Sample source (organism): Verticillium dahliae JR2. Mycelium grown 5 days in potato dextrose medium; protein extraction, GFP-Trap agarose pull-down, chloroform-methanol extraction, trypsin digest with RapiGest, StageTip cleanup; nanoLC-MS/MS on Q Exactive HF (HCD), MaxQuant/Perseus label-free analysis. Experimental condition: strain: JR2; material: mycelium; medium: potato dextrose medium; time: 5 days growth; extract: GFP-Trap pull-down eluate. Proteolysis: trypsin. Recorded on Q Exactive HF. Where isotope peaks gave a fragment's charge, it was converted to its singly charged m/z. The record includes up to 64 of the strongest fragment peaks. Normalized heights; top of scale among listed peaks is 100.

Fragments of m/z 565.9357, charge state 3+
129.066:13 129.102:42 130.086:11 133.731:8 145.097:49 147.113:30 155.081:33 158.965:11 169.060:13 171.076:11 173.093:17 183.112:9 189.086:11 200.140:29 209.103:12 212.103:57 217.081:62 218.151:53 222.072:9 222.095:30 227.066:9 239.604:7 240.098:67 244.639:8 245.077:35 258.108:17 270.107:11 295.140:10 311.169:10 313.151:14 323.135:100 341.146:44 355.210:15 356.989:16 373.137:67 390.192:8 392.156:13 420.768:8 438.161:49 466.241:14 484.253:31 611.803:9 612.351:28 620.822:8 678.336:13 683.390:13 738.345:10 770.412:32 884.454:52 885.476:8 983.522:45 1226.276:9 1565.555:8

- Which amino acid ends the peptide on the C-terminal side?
  K (lysine).

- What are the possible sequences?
  (-17.03)-QGATDEQVNSAKEHAK - secure

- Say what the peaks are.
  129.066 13 int GA
129.102 42 y1-18
130.086 11 y1-17
133.731 8 unassigned
145.097 49 int AT-28
147.113 30 y1
155.081 33 int AT-18
158.965 11 unassigned
169.060 13 b2
171.076 11 unassigned
173.093 17 int AT
183.112 9 unassigned
189.086 11 int TD-28
200.140 29 y2-18
209.103 12 int HA
212.103 57 a3
217.081 62 int TD
218.151 53 y2
222.072 9 unassigned
222.095 30 unassigned
227.066 9 int DE-18
239.604 7 unassigned
240.098 67 b3
244.639 8 unassigned
245.077 35 int DE
258.108 17 int EQ
270.107 11 unassigned
295.140 10 unassigned
311.169 10 unassigned
313.151 14 a4
323.135 100 b4-18
341.146 44 b4
355.210 15 y3
356.989 16 unassigned
373.137 67 int DEQ
390.192 8 unassigned
392.156 13 unassigned
420.768 8 unassigned
438.161 49 b5-18
466.241 14 y4-18
484.253 31 y4
611.803 9 y11-18^2
612.351 28 y5
620.822 8 y11^2
678.336 13 y12^2
683.390 13 y6
738.345 10 unassigned
770.412 32 y7
884.454 52 y8
885.476 8 unassigned
983.522 45 y9
1226.276 9 unassigned
1565.555 8 unassigned

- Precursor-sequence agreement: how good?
  The calculated m/z is 565.9359, so the error is -0.4 ppm.